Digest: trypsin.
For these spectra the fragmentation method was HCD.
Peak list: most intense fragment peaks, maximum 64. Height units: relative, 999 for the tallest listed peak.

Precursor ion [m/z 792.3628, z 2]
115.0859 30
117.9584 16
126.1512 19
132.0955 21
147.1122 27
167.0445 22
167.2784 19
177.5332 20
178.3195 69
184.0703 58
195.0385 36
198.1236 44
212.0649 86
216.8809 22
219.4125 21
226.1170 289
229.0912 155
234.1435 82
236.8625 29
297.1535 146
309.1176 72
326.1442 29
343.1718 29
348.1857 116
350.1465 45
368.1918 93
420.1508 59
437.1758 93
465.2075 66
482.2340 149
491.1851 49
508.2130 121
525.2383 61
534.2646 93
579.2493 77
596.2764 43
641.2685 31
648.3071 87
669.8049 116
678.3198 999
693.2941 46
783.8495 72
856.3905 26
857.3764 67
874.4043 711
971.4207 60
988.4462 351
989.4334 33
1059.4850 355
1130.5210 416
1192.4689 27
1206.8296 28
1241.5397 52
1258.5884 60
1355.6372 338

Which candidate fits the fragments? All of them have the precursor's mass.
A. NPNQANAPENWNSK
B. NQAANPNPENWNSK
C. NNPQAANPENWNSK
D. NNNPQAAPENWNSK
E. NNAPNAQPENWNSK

Option C.

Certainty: 0.99
Fragment ions: y1 147.11 | PQ-CO internal 198.12 | b2-NH3 212.06 | PQ internal 226.12 | b2 229.09 | y2 234.14 | PQA internal 297.15 | b3-NH3 309.12 | b3 326.14 | y3 348.19 | PQAA internal 368.19 | b4-NH3 437.18 | PQAAN internal 482.23 | b5-NH3 508.21 | b5 525.24 | y4 534.26 | b6-NH3 579.25 | b6 596.28 | PENWN internal 641.27 | y5 648.31 | y12-NH3^2 669.80 | y12^2 678.32 | b7-NH3 693.29 | parent-NH3^2 783.85 | y7-H2O 856.39 | y7-NH3 857.38 | y7 874.40 | y8-NH3 971.42 | y8 988.45 | y9 1059.49 | y10 1130.52 | y11-NH3 1241.54 | y11 1258.59 | y12 1355.64